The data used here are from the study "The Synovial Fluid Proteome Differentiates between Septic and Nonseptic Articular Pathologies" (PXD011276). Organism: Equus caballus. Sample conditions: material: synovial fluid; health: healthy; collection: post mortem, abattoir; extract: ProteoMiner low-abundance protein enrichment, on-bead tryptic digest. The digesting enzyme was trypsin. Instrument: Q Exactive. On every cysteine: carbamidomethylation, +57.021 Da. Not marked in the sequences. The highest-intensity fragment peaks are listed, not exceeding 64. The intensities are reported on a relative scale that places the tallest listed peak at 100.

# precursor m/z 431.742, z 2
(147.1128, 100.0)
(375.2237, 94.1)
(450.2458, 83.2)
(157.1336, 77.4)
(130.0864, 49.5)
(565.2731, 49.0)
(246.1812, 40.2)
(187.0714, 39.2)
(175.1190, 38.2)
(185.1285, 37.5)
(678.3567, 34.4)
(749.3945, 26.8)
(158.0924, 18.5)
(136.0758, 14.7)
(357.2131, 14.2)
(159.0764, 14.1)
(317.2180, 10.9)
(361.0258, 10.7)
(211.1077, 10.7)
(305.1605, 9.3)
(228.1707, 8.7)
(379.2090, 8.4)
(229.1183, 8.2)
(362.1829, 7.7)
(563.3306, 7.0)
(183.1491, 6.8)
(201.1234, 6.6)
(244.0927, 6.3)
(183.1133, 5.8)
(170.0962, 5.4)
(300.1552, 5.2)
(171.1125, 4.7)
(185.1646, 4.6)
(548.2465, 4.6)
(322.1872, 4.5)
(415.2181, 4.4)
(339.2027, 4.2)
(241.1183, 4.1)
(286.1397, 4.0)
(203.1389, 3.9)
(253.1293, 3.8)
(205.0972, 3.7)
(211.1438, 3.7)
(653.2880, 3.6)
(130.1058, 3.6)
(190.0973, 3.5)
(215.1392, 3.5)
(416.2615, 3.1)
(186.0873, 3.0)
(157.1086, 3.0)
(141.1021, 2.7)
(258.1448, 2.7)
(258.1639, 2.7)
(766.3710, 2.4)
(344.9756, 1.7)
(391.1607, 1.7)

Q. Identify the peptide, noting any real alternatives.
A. LAIDAGFR
Confidence: very high

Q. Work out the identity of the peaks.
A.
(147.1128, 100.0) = ?
(375.2237, 94.1) = ?
(450.2458, 83.2) = y4
(157.1336, 77.4) = a2
(130.0864, 49.5) = ?
(565.2731, 49.0) = y5
(246.1812, 40.2) = ?
(187.0714, 39.2) = int(DA)
(175.1190, 38.2) = y1
(185.1285, 37.5) = b2
(678.3567, 34.4) = y6
(749.3945, 26.8) = y7
(158.0924, 18.5) = y1-NH3
(136.0758, 14.7) = ?
(357.2131, 14.2) = ?
(159.0764, 14.1) = int(DA-CO)
(317.2180, 10.9) = ?
(361.0258, 10.7) = ?
(211.1077, 10.7) = ?
(305.1605, 9.3) = y2-NH3
(228.1707, 8.7) = ?
(379.2090, 8.4) = y3
(229.1183, 8.2) = int(ID)
(362.1829, 7.7) = y3-NH3
(563.3306, 7.0) = ?
(183.1491, 6.8) = ?
(201.1234, 6.6) = int(ID-CO)
(244.0927, 6.3) = int(DAG)
(183.1133, 5.8) = ?
(170.0962, 5.4) = ?
(300.1552, 5.2) = int(AID)
(171.1125, 4.7) = ?
(185.1646, 4.6) = ?
(548.2465, 4.6) = y5-NH3
(322.1872, 4.5) = y2
(415.2181, 4.4) = ?
(339.2027, 4.2) = ?
(241.1183, 4.1) = ?
(286.1397, 4.0) = ?
(203.1389, 3.9) = ?
(253.1293, 3.8) = ?
(205.0972, 3.7) = int(GF)
(211.1438, 3.7) = ?
(653.2880, 3.6) = ?
(130.1058, 3.6) = ?
(190.0973, 3.5) = ?
(215.1392, 3.5) = ?
(416.2615, 3.1) = ?
(186.0873, 3.0) = ?
(157.1086, 3.0) = y1-H2O
(141.1021, 2.7) = ?
(258.1448, 2.7) = ?
(258.1639, 2.7) = ?
(766.3710, 2.4) = ?
(344.9756, 1.7) = ?
(391.1607, 1.7) = int(DAGF)